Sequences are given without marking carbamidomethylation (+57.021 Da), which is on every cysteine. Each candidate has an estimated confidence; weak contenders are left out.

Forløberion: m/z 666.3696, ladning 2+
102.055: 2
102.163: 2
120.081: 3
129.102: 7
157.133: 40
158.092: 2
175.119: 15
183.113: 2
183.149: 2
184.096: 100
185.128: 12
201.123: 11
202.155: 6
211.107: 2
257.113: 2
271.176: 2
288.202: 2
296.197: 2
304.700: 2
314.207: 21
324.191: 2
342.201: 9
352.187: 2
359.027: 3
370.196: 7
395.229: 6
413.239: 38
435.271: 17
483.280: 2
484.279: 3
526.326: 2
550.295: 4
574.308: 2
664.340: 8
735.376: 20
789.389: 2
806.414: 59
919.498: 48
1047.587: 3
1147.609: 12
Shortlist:
#1 AIK[+100.0160]LAANDFLR [0.99]
PTMs: succinylation on K3
Monoisotopic mass: 1330.7245 Da
Precursor error: +0.1 ppm
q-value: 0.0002
Source protein: Mitochondrial glutamate carrier 2 (Slc25a18, Q9DB41)
Peak annotations: 175.12 (y1); 288.20 (y2); 435.27 (y3); 550.30 (y4); 664.34 (y5); 735.38 (y6); 806.41 (y7); 919.50 (y8); 1147.61 (y9); 574.31 (y9++); 185.13 (b2); 413.24 (b3); 526.33 (b4); 158.09 (y1-NH3); 271.18 (y2-NH3); 789.39 (y7-NH3); 395.23 (b3-H2O); 157.13 (a2); 314.21 (internal-IK[+100.0160]-CO); 342.20 (internal-IK[+100.0160]); 484.28 (internal-K[+100.0160]LAA); 120.08 (imm(F))

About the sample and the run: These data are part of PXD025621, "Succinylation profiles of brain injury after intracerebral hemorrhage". The specimen is from Mus musculus. Sample conditions: strain: C57BL/6; material: brain tissue; treatment: sham (saline injection); time: 3 days after surgery; extract: succinyllysine-enriched peptides. Protease for the digest: trypsin. MS/MS on Q Exactive HF, fragmentation by HCD.